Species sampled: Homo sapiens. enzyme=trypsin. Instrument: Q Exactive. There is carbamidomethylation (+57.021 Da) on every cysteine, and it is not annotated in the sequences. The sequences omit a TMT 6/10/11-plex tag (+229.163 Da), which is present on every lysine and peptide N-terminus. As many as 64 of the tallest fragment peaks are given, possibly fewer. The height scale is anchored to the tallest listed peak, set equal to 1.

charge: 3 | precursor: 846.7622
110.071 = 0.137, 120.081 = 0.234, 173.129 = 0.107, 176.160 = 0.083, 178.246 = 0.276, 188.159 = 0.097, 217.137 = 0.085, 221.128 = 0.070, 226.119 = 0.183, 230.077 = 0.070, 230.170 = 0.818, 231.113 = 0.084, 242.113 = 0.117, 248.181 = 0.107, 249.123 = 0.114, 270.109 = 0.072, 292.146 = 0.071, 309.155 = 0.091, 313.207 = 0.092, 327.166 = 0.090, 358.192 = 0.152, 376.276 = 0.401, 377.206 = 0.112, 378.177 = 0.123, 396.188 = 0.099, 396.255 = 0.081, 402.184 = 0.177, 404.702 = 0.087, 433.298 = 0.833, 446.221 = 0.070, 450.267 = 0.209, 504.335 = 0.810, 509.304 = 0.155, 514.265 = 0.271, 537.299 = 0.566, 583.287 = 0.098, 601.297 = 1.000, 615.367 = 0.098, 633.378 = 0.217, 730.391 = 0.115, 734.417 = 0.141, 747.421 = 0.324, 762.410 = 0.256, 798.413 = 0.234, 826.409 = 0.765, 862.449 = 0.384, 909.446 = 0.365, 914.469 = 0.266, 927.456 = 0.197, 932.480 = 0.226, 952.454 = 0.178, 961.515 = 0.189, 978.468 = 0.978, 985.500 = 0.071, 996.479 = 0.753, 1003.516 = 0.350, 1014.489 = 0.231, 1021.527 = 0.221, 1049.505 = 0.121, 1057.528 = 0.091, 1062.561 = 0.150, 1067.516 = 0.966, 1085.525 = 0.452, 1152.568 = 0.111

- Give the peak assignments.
  * 601.297 = b3
* 1067.516 = b8-H2O
* 433.298 = y2
* 230.170 = intact tag
* 504.335 = y3
* 826.409 = b5
* 996.479 = b7-H2O
* 537.299 = b3-CH4SO
* 1085.525 = b8
* 376.276 = y1
* 862.449 = y6
* 909.446 = b6-H2O
* 747.421 = y5
* 514.265 = b2
* 762.410 = b5-CH4SO
* 798.413 = a5
* 120.081 = imm F
* 1014.489 = b7
* 1021.527 = b8-CH4SO
* 633.378 = y4
* 450.267 = b2-CH4SO
* 927.456 = b6
* 961.515 = y7
* 226.119 = internal PQ
* 1062.561 = y8
* 110.071 = imm H
* 730.391 = y5-NH3
* 249.123 = internal FT
* 377.206 = b1
* 1152.568 = b9-CH4SO
* 583.287 = b3-H2O
* 615.367 = y4-H2O
* 1057.528 = a8
* 309.155 = internal PQT-H2O
* 327.166 = internal PQT
* 404.702 = b5-H2O^2+
* 231.113 = internal FT-H2O
* 292.146 = b3-H2O^2+
* 221.128 = internal FT-CO
* 230.077 = internal DN

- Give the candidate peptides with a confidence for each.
  M(+15.99)HSPQTSAMLFTVDNEAGK
Chance of being right: 99%